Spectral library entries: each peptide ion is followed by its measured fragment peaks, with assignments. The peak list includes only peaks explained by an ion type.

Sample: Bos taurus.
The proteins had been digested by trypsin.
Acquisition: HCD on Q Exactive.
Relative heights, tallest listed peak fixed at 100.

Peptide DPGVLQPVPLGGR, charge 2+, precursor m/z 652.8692
175.119:25 y1
185.091:11 a2
213.086:13 b2
270.108:29 b3
341.182:14 a4
369.176:18 b4
482.262:21 b5
499.295:13 y5
610.314:14 b6
695.418:78 y7
806.443:11 b8
823.475:33 y8
936.565:43 y9
1055.572:100 b11-H2O
How sure: 0.99